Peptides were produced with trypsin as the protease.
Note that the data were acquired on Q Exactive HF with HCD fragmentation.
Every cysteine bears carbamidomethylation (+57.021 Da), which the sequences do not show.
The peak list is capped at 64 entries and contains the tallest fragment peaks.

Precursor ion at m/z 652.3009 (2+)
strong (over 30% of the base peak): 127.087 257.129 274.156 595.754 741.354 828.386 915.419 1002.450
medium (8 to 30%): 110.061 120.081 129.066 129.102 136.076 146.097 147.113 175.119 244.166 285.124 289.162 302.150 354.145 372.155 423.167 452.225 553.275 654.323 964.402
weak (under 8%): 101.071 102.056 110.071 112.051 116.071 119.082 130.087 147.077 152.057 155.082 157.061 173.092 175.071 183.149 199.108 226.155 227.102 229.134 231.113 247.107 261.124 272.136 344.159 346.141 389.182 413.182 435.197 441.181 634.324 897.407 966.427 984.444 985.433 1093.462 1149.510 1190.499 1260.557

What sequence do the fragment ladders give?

The precursor, m/z 652.3009 with charge state 2+, has neutral mass 1302.587 Da.

y ladder, starting at 19.018 for water plus a proton, read from the C-terminus:
y1 175.119: +156.101 = R
y2 289.162: +114.043 = N
y3 452.225: +163.063 = Y
y4 553.275: +101.050 = T
y5 654.323: +101.048 = T
y6 741.354: +87.031 = S
y7 828.386: +87.032 = S
y8 915.419: +87.033 = S
y9 1002.450: +87.031 = S
y10 1149.510: +147.060 = F
From the final y ion to the full peptide (MH+): 154.08 = a gap, perhaps G + P

b series, N-terminal end first, starting from the mass of a proton (1.007):
b 155.082: +154.075 = a gap, perhaps G + P
b 302.150: +147.068 = F
b 389.182: +87.032 = S

What the steps support is <154.075>FSSSSTTYNR; they leave the rest open.

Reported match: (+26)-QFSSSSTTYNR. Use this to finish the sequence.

The gap of 154.075 is (+26)-Q, calculated 154.074.
The whole peptide comes to 1302.584 Da, against 1302.587 measured.

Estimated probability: 90%
Annotated peaks:
immonium Q: 101.071
immonium F: 120.081
a1: 127.087
immonium Y: 136.076
internal SS-CO: 147.077
b1: 155.082
internal SS-H2O: 157.061
internal SS: 175.071
y1: 175.119
y2-NH3: 272.136
a2: 274.156
b2-NH3: 285.124
y2: 289.162
b2: 302.150
b3-NH3: 372.155
b3: 389.182
y3-NH3: 435.197
y3: 452.225
y4: 553.275
y5: 654.323
y6: 741.354
y7: 828.386
y8-H2O: 897.407
y8: 915.419
y9-H2O: 984.444
y9: 1002.450
y10: 1149.510